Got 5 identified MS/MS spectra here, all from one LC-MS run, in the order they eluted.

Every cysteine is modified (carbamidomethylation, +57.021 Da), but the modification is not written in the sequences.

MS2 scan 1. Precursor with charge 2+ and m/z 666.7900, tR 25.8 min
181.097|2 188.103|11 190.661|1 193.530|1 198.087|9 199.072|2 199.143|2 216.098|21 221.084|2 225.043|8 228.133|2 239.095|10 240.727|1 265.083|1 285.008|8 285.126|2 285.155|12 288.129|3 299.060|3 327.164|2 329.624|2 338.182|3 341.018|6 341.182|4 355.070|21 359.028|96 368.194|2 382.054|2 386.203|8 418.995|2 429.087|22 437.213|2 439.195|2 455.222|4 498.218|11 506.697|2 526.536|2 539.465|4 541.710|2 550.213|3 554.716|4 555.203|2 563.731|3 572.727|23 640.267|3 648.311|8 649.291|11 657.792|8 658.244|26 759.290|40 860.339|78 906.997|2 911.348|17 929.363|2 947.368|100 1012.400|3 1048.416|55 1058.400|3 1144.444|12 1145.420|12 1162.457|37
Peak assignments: 188.10 is int NT-CO, 198.09 is int NT-H2O, 216.10 is int NT, 228.13 is int IN, 285.16 is b(3), 338.18 is y(2), 368.19 is b(4)-H2O, 386.20 is b(4), 455.22 is b(5)-H2O, 498.22 is y(3), 572.73 is y(9)-H2O++, 658.24 is y(4), 759.29 is y(5), 860.34 is y(6), 929.36 is y(7)-H2O, 947.37 is y(7), 1048.42 is y(8), 1144.44 is y(9)-H2O, 1162.46 is y(9)
Ranking:
1. GINTSTTCCYR (high)
Matched intensity: 61%

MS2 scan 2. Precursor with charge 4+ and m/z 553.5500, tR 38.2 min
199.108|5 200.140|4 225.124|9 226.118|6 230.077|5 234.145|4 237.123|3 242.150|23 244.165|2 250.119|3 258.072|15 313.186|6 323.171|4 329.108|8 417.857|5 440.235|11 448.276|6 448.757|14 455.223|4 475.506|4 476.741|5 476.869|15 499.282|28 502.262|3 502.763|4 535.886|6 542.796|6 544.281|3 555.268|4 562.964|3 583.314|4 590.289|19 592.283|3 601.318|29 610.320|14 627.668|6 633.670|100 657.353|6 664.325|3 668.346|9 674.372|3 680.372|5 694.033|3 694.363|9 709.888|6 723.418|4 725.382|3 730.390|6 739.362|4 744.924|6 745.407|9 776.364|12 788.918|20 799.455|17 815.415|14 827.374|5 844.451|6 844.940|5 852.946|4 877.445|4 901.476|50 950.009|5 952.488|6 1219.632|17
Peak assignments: 200.14 is int AK, 225.12 is b(2)-NH3, 226.12 is int PQ, 242.15 is b(2), 313.19 is b(3), 323.17 is int PPQ, 440.24 is y(3), 455.22 is int PQSAA, 475.51 is y(17)++++, 476.74 is y(7)++, 555.27 is y(4), 601.32 is y(16)+++, 610.32 is y(10)++, 633.67 is y(17)+++, 657.35 is y(18)+++, 668.35 is y(5), 674.37 is y(11)++, 709.89 is y(12)++, 745.41 is y(13)++, 788.92 is y(14)++, 815.42 is y(6), 852.95 is y(15)++, 901.48 is y(16)++, 950.01 is y(17)++, 952.49 is y(7), 1219.63 is y(10)
Ranking:
1. IQAPPQSAAKPGLHFIDQHR (high)
Matched intensity: 59%

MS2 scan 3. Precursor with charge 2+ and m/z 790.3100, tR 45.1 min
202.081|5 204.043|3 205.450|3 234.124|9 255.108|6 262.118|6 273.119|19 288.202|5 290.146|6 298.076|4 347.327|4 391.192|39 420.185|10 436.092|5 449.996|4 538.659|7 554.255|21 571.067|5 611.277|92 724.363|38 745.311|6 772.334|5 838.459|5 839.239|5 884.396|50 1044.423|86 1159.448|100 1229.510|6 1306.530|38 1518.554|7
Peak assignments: 202.08 is int SN, 234.12 is int NF-CO, 255.11 is b(3)-H2O, 262.12 is int NF, 273.12 is b(3), 290.15 is y(2), 391.19 is y(3), 420.19 is b(4), 436.09 is int DCC, 554.26 is y(4), 611.28 is y(5), 724.36 is y(6), 884.40 is y(7), 1044.42 is y(8), 1159.45 is y(9), 1306.53 is y(10)
Ranking:
1. ASNFDCCLGYTDR isolated at M+1 (fairly high)
Matched intensity: 89%

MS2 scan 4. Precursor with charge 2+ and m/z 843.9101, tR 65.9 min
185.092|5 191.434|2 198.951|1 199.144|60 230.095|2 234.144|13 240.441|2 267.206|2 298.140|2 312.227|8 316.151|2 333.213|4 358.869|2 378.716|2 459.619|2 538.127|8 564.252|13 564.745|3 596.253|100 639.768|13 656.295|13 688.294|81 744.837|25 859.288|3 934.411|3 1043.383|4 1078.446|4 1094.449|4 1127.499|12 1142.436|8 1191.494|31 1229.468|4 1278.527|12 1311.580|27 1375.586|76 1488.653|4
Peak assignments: 185.09 is int PS, 199.14 is b(2), 234.14 is y(2), 312.23 is b(3), 333.21 is y(3), 564.25 is y(9)-CH4SO++, 596.25 is y(9)++, 639.77 is y(10)++, 656.30 is y(11)-CH4SO++, 688.29 is y(11)++, 744.84 is y(12)++, 859.29 is int PCCM(+15.99)FF, 934.41 is y(7), 1094.45 is y(8), 1127.50 is y(9)-CH4SO, 1191.49 is y(9), 1278.53 is y(10), 1311.58 is y(11)-CH4SO, 1375.59 is y(11), 1488.65 is y(12)
Ranking:
1. VVIPSPCCM(+15.99)FFVSK (high)
Matched intensity: 91%

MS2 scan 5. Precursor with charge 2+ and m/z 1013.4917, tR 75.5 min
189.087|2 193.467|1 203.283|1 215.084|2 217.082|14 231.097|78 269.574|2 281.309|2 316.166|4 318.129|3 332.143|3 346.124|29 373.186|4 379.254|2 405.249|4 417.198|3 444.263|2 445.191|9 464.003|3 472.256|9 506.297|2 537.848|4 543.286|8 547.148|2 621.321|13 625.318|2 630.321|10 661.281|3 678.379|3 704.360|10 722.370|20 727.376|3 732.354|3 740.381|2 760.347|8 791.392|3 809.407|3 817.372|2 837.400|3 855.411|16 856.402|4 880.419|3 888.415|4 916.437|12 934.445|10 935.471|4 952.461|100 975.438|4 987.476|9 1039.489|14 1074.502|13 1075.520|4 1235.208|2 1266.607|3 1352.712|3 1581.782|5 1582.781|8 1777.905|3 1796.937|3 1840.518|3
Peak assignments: 189.09 is a(2), 217.08 is b(2), 231.10 is y(2), 316.17 is int PAF, 318.13 is a(3), 332.14 is y(3), 346.12 is b(3), 373.19 is int PAFG, 405.25 is int PPPL, 417.20 is a(4), 445.19 is b(4), 472.26 is int PAFGV, 506.30 is int PPPLT, 621.32 is int PPPLTD, 625.32 is int PPLTDT, 732.35 is a(7), 760.35 is b(7), 817.37 is b(8), 837.40 is y(8)-H2O, 855.41 is y(8), 916.44 is b(9), 934.45 is y(9)-H2O, 952.46 is y(9), 987.48 is b(10), 1039.49 is y(10), 1074.50 is b(11), 1266.61 is y(13), 1581.78 is y(16), 1582.78 is y(16) 13C
Ranking:
1. SEEVPAFGVASPPPLTDTPD (high)
Matched intensity: 76%

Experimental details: The biological source of the sample is Homo sapiens. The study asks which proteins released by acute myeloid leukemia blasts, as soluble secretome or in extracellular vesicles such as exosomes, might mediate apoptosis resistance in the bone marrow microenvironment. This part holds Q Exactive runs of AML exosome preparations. Experimental condition: material: exosomes (extracellular vesicles) from AML blasts; clinical group: acute myeloid leukemia; method: LC-MS/MS, Q Exactive. For these spectra the fragmentation method was HCD.